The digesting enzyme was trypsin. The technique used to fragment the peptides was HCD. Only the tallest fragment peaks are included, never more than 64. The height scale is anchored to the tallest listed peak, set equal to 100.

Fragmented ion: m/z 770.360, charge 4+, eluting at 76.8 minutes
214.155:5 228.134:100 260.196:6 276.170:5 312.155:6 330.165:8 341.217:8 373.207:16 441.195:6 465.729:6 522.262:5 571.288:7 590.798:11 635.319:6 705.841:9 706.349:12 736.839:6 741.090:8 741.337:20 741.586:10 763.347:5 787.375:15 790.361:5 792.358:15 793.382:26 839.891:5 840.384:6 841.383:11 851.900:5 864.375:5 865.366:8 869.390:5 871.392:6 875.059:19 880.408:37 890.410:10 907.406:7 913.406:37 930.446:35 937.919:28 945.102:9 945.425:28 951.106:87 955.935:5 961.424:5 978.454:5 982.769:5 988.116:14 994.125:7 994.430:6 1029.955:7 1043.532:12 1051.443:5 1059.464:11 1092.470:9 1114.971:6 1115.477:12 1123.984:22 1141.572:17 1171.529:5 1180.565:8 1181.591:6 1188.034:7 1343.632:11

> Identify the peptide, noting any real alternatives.
VQIDTFKENEN[Deamidated]GEYTEHLHSASC[Carbamidomethyl]QIK - 0.98

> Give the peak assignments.
ion	m/z
b2	228.134
y24(3+)	951.106
y23(3+)	913.406
y15(2+)	880.408
y8	930.446
y16(2+)	937.919
y7	793.382
y19(2+)	1123.984
y22(3+)	875.059
y20(3+)	792.358
y13(2+)	787.375
y6	706.349
y9	1043.532
y19-17(2+)	1115.477
y21(3+)	841.383
y18(2+)	1059.464
y10(2+)	590.798
y12(2+)	705.841
int. IDT	330.165
b3	341.217
y20(2+)	1188.034
int. IDT-18	312.155
y8(2+)	465.729
y5	635.319
y2	260.196
y19-18(2+)	1114.971
y15-18(2+)	871.392
y9(2+)	522.262
y14(2+)	851.900
int. FK	276.170

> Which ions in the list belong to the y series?
y2, y5, y6, y7, y8, y9, y10, y12, y13, y14, y15, y16, y18, y19, y20, y21, y22, y23 and y24.

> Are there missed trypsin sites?
The missed-cleavage count is 1, with no cut after K7.